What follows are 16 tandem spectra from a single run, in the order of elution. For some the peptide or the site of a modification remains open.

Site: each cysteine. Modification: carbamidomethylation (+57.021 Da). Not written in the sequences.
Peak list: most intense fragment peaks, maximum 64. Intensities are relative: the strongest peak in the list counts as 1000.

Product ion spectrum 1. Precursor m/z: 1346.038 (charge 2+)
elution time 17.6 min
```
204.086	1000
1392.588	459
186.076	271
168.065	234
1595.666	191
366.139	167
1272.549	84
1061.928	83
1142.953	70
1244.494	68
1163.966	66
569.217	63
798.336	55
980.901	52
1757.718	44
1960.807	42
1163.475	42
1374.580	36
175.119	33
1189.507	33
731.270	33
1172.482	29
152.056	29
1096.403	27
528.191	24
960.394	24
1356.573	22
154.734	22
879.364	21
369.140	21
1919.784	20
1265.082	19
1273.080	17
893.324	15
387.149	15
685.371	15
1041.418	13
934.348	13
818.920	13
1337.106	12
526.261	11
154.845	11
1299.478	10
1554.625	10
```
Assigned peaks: 175.119: y1 +R; 526.261: y4 +STY; 387.149: b3 +EEQ; 369.140: b3-H2O; 168.065: HexNAc-2H2O oxonium; 186.076: HexNAc-H2O oxonium; 204.086: HexNAc oxonium; 366.139: HexHexNAc oxonium; 528.191: Hex2HexNAc oxonium; 798.336: Y2^2+; 879.364: Y3^2+; 960.394: Y4^2+; 1041.418: Y5^2+; 1189.507: Y0; 1392.588: Y1; 1595.666: Y2; 1757.718: Y3; 1919.784: Y4
Candidate peptides: {"EEQYN(+1501.56)STYR": 0.90}

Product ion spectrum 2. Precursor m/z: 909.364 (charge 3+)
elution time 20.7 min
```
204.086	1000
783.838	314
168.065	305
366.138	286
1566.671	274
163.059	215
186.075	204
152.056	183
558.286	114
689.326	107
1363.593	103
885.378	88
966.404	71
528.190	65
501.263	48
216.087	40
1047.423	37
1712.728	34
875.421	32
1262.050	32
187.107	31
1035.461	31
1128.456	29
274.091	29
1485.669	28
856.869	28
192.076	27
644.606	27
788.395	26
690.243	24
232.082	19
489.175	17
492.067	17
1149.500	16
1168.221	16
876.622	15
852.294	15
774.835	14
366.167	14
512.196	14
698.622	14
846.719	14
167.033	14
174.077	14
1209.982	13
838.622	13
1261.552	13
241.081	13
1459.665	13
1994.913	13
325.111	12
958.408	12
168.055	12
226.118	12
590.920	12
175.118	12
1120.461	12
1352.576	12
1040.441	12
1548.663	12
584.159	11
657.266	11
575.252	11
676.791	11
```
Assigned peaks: 501.263: y4; 558.286: y5 +G; 689.326: y6 +M; 788.395: y7 +V; 875.421: y8 +S; 1035.461: y9 +C; 1149.500: y10 +N; 575.252: y10^2+; 489.175: b4; 657.266: b6-H2O; 187.107: a2; 168.065: HexNAc-2H2O oxonium; 186.075: HexNAc-H2O oxonium; 204.086: HexNAc oxonium; 366.138: HexHexNAc oxonium; 512.196: HexHexNAcFuc oxonium; 528.190: Hex2HexNAc oxonium; 644.606: Y3^3+; 698.622: Y4^3+; 783.838: Y1^2+; 856.869: Y1+Fuc^2+; 885.378: Y2^2+; 958.408: Y2+Fuc^2+; 966.404: Y3^2+; 1047.423: Y4^2+; 1128.456: Y5^2+; 1363.593: Y0; 1566.671: Y1; 1712.728: Y1+Fuc; 226.118: int. PQ
Candidate peptides: {"DVN(+1362.48)CSVMGPQEK": 0.90}

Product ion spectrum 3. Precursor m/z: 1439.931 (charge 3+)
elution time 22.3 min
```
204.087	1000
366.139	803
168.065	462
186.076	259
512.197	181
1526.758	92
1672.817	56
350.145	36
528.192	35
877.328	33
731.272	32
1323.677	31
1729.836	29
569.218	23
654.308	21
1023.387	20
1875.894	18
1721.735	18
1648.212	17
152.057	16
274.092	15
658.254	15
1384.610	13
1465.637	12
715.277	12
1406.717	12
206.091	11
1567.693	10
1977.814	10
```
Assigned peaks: none
Candidate peptides: unassigned

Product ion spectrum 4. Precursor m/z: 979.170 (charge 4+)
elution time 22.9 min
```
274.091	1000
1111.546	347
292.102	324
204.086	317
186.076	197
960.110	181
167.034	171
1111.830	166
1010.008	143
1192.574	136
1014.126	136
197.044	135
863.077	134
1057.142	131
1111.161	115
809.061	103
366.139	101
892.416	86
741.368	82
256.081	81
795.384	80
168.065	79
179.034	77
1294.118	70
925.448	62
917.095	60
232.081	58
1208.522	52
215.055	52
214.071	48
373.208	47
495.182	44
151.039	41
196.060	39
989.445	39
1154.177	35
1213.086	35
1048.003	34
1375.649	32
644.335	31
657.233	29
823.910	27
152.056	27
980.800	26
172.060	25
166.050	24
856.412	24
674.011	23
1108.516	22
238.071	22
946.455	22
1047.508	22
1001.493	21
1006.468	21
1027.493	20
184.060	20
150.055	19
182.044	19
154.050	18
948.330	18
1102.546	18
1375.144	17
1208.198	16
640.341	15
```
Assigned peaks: none
Candidate peptides: none found

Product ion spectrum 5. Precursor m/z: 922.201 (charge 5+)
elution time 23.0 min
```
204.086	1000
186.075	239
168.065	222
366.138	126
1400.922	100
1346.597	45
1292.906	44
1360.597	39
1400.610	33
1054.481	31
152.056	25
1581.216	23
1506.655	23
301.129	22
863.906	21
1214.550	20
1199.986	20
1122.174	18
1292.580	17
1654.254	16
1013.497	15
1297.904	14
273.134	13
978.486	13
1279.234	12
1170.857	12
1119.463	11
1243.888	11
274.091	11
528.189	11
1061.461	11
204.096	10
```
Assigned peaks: none
Candidate peptides: unidentified

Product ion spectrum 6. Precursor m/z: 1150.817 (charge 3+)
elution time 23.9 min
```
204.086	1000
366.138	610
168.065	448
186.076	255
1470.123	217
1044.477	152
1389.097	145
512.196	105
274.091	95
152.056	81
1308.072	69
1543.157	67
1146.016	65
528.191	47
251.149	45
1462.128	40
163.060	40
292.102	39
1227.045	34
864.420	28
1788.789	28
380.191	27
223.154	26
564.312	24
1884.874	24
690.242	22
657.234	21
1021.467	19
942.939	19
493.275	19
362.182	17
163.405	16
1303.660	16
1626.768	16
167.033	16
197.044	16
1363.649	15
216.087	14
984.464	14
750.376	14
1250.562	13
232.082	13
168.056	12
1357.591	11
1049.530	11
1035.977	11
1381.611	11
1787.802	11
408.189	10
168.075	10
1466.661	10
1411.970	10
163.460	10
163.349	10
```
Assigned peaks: 408.189: y3 +CTK; 1021.467: y9; 251.149: b2 +HL; 380.191: b3 +E; 493.275: b4 +L; 564.312: b5 +A; 750.376: b7 +GE; 864.420: b8 +N; 1250.562: b12; 1363.649: b13 +I; 362.182: b3-H2O; 223.154: a2; 168.065: HexNAc-2H2O oxonium; 186.076: HexNAc-H2O oxonium; 204.086: HexNAc oxonium; 366.138: HexHexNAc oxonium; 512.196: HexHexNAcFuc oxonium; 528.191: Hex2HexNAc oxonium; 942.939: Y0^2+; 1044.477: Y1^2+; 1146.016: Y2^2+; 1227.045: Y3^2+; 1308.072: Y4^2+; 1389.097: Y5^2+; 1884.874: Y0
Candidate peptides: {"HLELAGENPSSDINCTK, glycosylated (about 1566 Da of glycan, composition uncertain)": 0.90}

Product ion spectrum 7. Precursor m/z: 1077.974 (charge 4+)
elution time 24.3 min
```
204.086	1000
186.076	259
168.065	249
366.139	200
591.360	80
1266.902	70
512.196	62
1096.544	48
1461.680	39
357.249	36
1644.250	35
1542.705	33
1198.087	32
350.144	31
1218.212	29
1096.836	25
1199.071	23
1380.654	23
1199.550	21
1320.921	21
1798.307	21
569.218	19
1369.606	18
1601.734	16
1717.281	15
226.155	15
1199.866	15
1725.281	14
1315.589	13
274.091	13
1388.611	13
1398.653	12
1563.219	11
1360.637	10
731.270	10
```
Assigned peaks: none
Candidate peptides: unassigned

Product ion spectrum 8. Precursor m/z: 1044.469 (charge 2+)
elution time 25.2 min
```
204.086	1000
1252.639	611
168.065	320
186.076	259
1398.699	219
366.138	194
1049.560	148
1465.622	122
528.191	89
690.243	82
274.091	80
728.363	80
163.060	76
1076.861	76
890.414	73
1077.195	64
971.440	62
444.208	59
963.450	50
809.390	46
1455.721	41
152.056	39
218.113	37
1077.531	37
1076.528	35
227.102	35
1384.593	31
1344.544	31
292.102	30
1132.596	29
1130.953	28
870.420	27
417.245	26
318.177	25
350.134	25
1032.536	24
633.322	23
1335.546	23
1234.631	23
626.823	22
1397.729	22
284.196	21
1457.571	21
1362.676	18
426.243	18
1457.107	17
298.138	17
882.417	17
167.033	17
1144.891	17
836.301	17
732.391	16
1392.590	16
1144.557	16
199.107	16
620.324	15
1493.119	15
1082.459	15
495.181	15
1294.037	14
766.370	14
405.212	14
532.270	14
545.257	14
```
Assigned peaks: 318.177: y3 +GNK; 417.245: y4 +V; 532.270: y5 +D; 766.370: y7 +YA; 284.196: b3 +LGI; 633.322: b6 +YAD; 732.391: b7 +V; 168.065: HexNAc-2H2O oxonium; 186.076: HexNAc-H2O oxonium; 204.086: HexNAc oxonium; 366.138: HexHexNAc oxonium; 528.191: Hex2HexNAc oxonium; 626.823: Y1^2+; 728.363: Y2^2+; 809.390: Y3^2+; 890.414: Y4^2+; 971.440: Y5^2+; 1049.560: Y0; 1252.639: Y1; 1398.699: Y1+Fuc; 1455.721: Y2; 350.134: int. YAD; 405.212: int. GIYA
Candidate peptides: {"LGIYADVGNK carrying about 1038 Da of N-glycan of unsettled composition": 0.90}

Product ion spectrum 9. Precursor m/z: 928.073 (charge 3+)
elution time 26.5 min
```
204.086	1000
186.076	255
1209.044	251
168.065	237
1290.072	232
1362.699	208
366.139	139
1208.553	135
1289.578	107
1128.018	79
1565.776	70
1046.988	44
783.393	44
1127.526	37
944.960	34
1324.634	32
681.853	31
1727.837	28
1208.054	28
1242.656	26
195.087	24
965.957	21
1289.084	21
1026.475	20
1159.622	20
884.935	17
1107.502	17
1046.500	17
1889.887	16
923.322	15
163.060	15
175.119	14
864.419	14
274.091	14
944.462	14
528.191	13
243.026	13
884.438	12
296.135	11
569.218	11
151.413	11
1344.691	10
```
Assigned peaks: 175.119: y1 +R; 195.087: b2 +GH; 296.135: b3 +T; 168.065: HexNAc-2H2O oxonium; 186.076: HexNAc-H2O oxonium; 204.086: HexNAc oxonium; 366.139: HexHexNAc oxonium; 528.191: Hex2HexNAc oxonium; 681.853: Y1^2+; 783.393: Y2^2+; 864.419: Y3^2+; 1026.475: Y5^2+; 1159.622: Y0; 1362.699: Y1; 1565.776: Y2; 1727.837: Y3; 1889.887: Y4
Candidate peptides: {"GHTLTLN(+1622.58)FTR": 0.90}

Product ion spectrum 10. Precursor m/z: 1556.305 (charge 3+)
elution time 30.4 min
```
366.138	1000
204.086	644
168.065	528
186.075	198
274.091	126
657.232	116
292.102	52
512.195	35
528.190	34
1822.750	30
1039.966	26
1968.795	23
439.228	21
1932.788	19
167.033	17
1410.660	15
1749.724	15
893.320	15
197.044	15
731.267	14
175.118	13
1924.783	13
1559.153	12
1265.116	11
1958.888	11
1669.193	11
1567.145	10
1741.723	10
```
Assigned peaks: none
Candidate peptides: no reliable match

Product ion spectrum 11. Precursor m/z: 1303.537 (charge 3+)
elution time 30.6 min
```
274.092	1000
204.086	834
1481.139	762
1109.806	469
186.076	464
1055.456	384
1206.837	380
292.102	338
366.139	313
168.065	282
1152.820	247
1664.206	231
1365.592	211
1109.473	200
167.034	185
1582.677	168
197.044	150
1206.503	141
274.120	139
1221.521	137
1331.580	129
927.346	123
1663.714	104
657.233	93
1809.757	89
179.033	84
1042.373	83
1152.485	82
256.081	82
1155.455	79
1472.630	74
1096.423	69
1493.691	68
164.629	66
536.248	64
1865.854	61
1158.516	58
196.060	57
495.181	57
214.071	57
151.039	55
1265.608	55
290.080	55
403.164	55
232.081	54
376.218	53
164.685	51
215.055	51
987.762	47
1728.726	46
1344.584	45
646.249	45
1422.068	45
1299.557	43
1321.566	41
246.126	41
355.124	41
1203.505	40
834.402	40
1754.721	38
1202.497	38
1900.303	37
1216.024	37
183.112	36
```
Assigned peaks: 376.218: y4; 536.248: y5 +C; 927.346: y8 +CCA; 1042.373: y9 +D; 1155.455: y10 +L; 1365.592: y12 +PI; 1493.691: y13 +K; 1865.854: y17; 1158.516: y21^2+; 1216.024: y22^2+ +D; 1344.584: y24^2+ +EQ; 274.120: b2 +LC; 403.164: b3 +E; 646.249: b5 +QD; 1096.423: b9; 246.126: a2; 168.065: HexNAc-2H2O oxonium; 186.076: HexNAc-H2O oxonium; 204.086: HexNAc oxonium; 274.092: NeuAc-H2O oxonium; 292.102: NeuAc oxonium; 366.139: HexHexNAc oxonium; 657.233: HexHexNAcNeuAc oxonium; 987.762: Y0^3+; 1481.139: Y0^2+; 1582.677: Y1^2+; 290.080: int. CE
Candidate peptides: {"LCEQDSTFDGVTDKPILDCCACGTAK + O-linked sugar of composition HexNAc1Hex1NeuAc2 (+947.323 Da) (site open)": 0.90}

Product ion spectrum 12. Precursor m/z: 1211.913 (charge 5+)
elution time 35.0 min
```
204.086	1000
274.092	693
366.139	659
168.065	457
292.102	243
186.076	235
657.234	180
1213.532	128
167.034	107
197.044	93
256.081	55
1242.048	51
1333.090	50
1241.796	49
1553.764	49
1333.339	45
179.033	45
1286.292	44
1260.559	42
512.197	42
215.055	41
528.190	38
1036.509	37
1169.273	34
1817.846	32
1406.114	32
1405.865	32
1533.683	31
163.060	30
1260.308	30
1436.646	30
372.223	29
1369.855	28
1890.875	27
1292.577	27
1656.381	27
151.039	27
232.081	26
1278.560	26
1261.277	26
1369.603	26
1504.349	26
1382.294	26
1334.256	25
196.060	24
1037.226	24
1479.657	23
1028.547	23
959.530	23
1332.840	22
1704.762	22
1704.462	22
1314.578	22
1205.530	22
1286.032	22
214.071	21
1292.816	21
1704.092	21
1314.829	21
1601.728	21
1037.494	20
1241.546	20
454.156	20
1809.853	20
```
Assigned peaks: none
Candidate peptides: no peptide assigned

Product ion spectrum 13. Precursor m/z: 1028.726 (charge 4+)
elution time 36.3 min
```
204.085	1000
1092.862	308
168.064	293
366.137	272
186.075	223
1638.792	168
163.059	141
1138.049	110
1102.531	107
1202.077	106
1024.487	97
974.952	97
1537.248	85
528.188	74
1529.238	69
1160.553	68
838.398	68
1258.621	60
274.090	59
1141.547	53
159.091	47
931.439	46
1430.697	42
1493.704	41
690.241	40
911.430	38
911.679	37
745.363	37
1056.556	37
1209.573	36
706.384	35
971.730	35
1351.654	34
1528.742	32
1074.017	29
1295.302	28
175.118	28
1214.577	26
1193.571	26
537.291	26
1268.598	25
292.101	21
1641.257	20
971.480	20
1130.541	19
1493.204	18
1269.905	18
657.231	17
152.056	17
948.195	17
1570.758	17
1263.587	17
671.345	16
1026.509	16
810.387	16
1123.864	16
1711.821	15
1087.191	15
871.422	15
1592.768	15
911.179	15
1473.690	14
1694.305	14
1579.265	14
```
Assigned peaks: 175.118: y1 +R; 706.384: y6; 537.291: y9^2+ +PNR; 745.363: y13^2+; 838.398: y15^2+ +GE; 931.439: y16^2+ +W; 974.952: y17^2+ +S; 1024.487: y18^2+ +V; 1074.017: y19^2+ +V; 1102.531: y20^2+ +G; 1138.049: y21^2+ +A; 1202.077: y22^2+ +Q; 1258.621: y23^2+ +L; 1351.654: y24^2+ +W; 1430.697: y26^2+ +GT; 671.345: b6; 1056.556: y9-NH3; 1193.571: y22-NH3^2+; 168.064: HexNAc-2H2O oxonium; 186.075: HexNAc-H2O oxonium; 204.085: HexNAc oxonium; 366.137: HexHexNAc oxonium; 528.188: Hex2HexNAc oxonium; 911.179: Y3^4+; 1092.862: Y1^3+; 1141.547: Y1+Fuc^3+; 1160.553: Y2^3+; 1214.577: Y3^3+; 1268.598: Y4^3+; 1537.248: Y0^2+; 1638.792: Y1^2+; 1711.821: Y1+Fuc^2+; 159.091: immonium W; 911.430: Y3^4+ isotope; 911.679: Y3^4+ 2nd isotope
Candidate peptides: {"VNGTWLQAGVVSWGEGCAQPNRPGIYTR, glycosylated (about 1038 Da of glycan, composition uncertain)": 0.90}

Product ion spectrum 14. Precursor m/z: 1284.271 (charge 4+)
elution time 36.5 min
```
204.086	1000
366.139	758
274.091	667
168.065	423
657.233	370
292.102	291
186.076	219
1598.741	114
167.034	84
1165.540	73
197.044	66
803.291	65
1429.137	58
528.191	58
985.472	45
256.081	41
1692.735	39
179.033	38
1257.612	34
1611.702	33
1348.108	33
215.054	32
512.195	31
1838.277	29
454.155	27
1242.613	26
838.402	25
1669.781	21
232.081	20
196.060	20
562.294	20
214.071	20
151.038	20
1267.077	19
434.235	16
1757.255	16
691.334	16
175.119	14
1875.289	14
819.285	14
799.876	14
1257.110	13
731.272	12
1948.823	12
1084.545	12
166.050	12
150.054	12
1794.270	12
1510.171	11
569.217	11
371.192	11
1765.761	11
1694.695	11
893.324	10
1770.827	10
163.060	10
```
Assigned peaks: 175.119: y1 +R; 434.235: y4 +GTT; 562.294: y5 +Q; 691.334: y6 +E; 838.402: y7 +F; 985.472: y8 +F; 1084.545: y9 +V; 1242.613: y11 +SA; 1598.741: y15; 799.876: y15^2+; 1669.781: y16 +A; 1770.827: y17 +T; 168.065: HexNAc-2H2O oxonium; 186.076: HexNAc-H2O oxonium; 204.086: HexNAc oxonium; 274.091: NeuAc-H2O oxonium; 292.102: NeuAc oxonium; 366.139: HexHexNAc oxonium; 512.195: HexHexNAcFuc oxonium; 528.191: Hex2HexNAc oxonium; 657.233: HexHexNAcNeuAc oxonium; 1165.540: Y1^2+; 1267.077: Y2^2+; 1348.108: Y3^2+; 1429.137: Y4^2+; 1510.171: Y5^2+
Candidate peptides: {"EN(+3007.06)LTAPGSDSAVFFEQGTTR": 0.90}

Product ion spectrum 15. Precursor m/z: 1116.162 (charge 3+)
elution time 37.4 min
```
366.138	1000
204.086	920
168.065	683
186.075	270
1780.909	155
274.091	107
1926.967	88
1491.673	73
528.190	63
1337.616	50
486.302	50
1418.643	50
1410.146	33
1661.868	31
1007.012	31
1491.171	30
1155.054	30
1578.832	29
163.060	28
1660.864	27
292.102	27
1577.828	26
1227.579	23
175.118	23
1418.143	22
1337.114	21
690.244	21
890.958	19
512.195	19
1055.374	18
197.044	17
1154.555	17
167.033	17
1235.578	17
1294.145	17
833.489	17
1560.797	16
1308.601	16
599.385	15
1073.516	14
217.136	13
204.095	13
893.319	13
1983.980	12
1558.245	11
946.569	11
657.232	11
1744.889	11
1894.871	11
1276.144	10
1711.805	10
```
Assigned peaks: 175.118: y1 +R; 486.302: y4 +PTL; 599.385: y5 +L; 833.489: y7 +SF; 946.569: y8 +L; 217.136: a2; 168.065: HexNAc-2H2O oxonium; 186.075: HexNAc-H2O oxonium; 204.086: HexNAc oxonium; 366.138: HexHexNAc oxonium; 512.195: HexHexNAcFuc oxonium; 528.190: Hex2HexNAc oxonium; 890.958: Y1^2+; 1073.516: Y3^2+; 1154.555: Y4^2+; 1235.578: Y5^2+; 1577.828: Y0; 1780.909: Y1; 1926.967: Y1+Fuc; 1983.980: Y2; 1155.054: Y4^2+ isotope; 1578.832: Y0 isotope
Candidate peptides: {"MIENGSLSFLPTLR with an N-glycan of about 1769 Da, composition not settled": 0.90}

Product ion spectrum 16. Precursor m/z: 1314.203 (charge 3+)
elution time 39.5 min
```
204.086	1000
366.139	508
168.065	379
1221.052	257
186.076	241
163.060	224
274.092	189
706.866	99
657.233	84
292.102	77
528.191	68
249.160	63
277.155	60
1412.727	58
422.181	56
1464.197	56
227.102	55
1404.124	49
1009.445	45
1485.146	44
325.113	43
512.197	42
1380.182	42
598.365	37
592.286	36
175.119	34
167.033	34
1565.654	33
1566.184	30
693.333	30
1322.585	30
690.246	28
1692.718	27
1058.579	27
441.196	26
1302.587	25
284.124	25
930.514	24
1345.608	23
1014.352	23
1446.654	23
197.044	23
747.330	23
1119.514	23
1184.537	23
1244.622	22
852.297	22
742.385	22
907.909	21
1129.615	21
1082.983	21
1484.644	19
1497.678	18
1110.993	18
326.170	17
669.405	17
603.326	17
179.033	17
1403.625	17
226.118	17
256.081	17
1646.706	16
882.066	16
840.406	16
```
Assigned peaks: 175.119: y1 +R; 422.181: y3 +SC; 592.286: y5 +GL; 693.333: y6 +T; 840.406: y7 +F; 907.909: y16^2+; 277.155: b2 +YL; 249.160: a2; 168.065: HexNAc-2H2O oxonium; 186.076: HexNAc-H2O oxonium; 204.086: HexNAc oxonium; 366.139: HexHexNAc oxonium; 528.191: Hex2HexNAc oxonium; 882.066: Y2^3+; 1119.514: Y0^2+; 1221.052: Y1^2+; 1322.585: Y2^2+; 1403.625: Y3^2+; 1484.644: Y4^2+; 227.102: int. PE; 326.170: int. PEV; 441.196: int. PEVD; 1404.124: Y3^2+ isotope; 1485.146: Y4^2+ isotope
Candidate peptides: {"YLFPEVDMTSTNFTGLSCR, glycosylated (about 1703 Da of glycan, composition uncertain)": 0.90}

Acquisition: Digestion: trypsin. The technique used to fragment the peptides was HCD.